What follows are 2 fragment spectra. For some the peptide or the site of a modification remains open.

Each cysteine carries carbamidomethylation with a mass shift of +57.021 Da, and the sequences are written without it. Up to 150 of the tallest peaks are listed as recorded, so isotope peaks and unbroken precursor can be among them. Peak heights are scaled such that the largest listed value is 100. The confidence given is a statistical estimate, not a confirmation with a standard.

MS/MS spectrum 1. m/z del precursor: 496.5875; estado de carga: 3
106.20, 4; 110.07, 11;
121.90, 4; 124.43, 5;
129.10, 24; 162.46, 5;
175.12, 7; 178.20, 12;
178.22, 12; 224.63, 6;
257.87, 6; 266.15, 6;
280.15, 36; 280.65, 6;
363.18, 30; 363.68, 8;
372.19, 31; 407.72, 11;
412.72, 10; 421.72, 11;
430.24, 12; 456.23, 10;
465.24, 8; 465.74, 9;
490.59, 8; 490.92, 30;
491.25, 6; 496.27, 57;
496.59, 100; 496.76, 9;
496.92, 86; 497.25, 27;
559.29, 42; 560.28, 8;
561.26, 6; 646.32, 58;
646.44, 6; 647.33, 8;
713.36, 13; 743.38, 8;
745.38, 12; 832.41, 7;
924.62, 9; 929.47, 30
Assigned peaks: 175.12 y1, 266.15 y4(2+), 743.38 y6, 372.19 y6(2+), 929.47 y8, 465.74 y8(2+), 559.29 b6, 745.38 b8, 129.10 a2, 490.92 prec-H2O(3+), 560.28 b6 iso1
Assignment: GVDEASADLVVWAR
Match confidence: 75%
Close rivals: nothing close

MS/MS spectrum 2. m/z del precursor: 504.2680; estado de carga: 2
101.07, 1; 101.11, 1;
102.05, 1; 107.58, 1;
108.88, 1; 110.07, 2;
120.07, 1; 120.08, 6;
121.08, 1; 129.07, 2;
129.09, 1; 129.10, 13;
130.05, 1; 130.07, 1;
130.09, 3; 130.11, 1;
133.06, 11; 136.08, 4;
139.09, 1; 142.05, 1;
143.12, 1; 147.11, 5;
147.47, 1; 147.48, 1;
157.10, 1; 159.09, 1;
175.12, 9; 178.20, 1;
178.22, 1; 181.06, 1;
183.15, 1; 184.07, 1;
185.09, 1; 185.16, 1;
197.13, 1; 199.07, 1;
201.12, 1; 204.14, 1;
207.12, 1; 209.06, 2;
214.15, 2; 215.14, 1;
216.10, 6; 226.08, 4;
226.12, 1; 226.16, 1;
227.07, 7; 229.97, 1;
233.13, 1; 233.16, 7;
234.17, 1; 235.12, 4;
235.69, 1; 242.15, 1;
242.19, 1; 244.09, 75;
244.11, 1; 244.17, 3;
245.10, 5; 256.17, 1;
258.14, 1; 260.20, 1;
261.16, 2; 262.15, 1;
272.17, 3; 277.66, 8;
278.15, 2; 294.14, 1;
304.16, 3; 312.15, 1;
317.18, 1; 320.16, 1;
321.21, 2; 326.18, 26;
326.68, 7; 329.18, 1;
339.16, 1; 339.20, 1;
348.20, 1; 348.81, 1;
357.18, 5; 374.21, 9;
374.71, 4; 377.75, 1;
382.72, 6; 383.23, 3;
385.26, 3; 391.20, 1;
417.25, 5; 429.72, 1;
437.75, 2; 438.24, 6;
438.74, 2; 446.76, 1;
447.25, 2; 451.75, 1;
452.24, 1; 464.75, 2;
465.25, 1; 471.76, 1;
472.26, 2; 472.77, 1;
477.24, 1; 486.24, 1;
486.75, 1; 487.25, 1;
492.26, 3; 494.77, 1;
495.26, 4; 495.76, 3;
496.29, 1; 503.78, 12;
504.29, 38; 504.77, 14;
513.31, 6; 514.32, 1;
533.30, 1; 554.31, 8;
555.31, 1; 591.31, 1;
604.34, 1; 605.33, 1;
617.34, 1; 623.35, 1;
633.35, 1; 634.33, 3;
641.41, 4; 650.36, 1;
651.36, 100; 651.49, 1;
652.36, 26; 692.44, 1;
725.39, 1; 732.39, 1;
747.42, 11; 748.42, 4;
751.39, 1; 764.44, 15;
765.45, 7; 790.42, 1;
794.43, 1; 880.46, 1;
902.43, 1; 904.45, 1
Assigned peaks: 147.11 y1, 244.09 y2, 357.18 y3, 417.25 b4, 651.36 b6, 326.18 b6(2+), 764.44 b7, 129.10 y1-H2O, 226.08 b2-NH3, 634.33 b6-NH3, 747.42 b7-NH3
Assignment: QNSSPHLPK
Match confidence: 75%
Close rivals: nothing close

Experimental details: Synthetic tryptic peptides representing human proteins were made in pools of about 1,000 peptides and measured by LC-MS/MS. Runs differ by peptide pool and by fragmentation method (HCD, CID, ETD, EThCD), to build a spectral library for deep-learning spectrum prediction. Measured on Orbitrap Fusion ETD (HCD). Low-resolution MS/MS; allow 0.5 m/z on fragment masses. Sample: chemically synthesised peptides.